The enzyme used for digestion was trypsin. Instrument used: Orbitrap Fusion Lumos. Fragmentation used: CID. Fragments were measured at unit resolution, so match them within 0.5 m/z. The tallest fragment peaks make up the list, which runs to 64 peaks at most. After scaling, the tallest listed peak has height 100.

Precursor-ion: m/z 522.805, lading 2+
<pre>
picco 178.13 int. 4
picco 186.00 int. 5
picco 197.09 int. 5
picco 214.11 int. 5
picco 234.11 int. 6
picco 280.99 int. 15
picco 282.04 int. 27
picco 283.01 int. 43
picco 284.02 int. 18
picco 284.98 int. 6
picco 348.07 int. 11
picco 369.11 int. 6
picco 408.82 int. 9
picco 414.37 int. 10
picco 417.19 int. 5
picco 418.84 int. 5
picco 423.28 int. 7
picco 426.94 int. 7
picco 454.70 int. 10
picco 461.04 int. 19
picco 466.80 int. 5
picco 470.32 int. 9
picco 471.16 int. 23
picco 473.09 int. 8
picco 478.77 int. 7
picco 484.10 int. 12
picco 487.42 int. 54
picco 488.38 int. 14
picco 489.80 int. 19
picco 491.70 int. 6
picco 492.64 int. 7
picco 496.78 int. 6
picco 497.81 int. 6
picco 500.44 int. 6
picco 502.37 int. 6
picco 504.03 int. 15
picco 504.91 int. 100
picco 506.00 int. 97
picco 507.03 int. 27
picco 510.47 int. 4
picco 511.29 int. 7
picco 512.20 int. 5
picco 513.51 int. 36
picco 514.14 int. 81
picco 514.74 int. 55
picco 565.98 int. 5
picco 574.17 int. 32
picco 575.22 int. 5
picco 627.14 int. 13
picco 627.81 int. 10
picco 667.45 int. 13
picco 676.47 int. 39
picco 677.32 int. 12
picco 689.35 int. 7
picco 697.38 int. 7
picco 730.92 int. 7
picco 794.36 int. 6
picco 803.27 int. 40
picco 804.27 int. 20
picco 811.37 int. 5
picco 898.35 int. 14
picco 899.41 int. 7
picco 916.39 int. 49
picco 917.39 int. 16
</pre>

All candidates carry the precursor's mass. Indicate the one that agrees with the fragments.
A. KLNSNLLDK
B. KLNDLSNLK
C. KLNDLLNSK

Answer: C

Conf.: 99%
Explained peaks: 214.11 a2, 234.11 y2, 348.07 y3, 461.04 y4, 471.16 b4, 514.14 precursor-H2O^2, 514.74 precursor-NH3^2, 574.17 y5, 575.22 y5 isotope, 689.35 y6, 697.38 b6, 794.36 b7-NH3, 803.27 y7, 804.27 y7 isotope, 811.37 b7, 898.35 b8, 916.39 y8, 917.39 y8 isotope